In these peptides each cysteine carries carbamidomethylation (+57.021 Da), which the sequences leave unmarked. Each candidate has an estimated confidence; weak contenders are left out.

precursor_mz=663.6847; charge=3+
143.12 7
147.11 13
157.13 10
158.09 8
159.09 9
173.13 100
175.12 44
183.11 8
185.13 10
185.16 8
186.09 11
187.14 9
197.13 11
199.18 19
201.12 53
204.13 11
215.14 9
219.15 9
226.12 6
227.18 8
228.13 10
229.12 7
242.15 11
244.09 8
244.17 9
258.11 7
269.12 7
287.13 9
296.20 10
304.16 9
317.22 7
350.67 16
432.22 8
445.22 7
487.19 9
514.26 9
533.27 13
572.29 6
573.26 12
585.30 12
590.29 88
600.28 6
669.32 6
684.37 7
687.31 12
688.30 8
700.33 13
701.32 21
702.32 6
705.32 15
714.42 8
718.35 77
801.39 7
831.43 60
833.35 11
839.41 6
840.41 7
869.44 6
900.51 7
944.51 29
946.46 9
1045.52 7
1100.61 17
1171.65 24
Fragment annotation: y1 (175.12) | y2 (304.16) | y3 (432.22) | y4 (533.27) | y5 (590.29) | y6 (718.35) | y7 (831.43) | y8 (944.51) | y10 (1100.61) | y11 (1171.65) | b2 (201.12) | b7 (705.32) | b10 (946.46) | b11 (1045.52) | y1-NH3 (158.09) | y2-NH3 (287.13) | y5-NH3 (573.26) | y6-H2O (700.33) | y6-NH3 (701.32) | y6-H2O++ (350.67) | b2-H2O (183.11) | b7-H2O (687.31) | b7-NH3 (688.30) | a2 (173.13) | int IA-CO (157.13) | int IA (185.13) | int QG (186.09) | int LI-CO (199.18) | int LI (227.18) | int AGV (228.13) | int IQ (242.15) | int EGG (244.09) | int QE (258.11)
Top hit: SLEGGNFIAGVLIQGTQER
Confidence: high, 99%
Other candidates: none in contention
Modifications: none | Elemental formula: C86H141N25O29 | Intensity explained: 75% | Bond coverage: 13 of 18 | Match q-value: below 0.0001 | Protein: Epiplakin (EPPK1, P58107) | Neutral mass: 1988.032 Da

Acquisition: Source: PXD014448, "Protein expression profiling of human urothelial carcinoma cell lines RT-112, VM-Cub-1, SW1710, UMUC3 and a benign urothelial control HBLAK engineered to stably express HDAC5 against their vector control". The biological source of the sample is Homo sapiens. Sample details: strain: RT-112; material: cultured cells; genotype: empty vector control; health: urothelial carcinoma; medium: DMEM GlutaMAX with 10% fetal calf serum. Protein digestion was performed with trypsin. The fragmentation method was HCD, and the measurements were made on Q Exactive.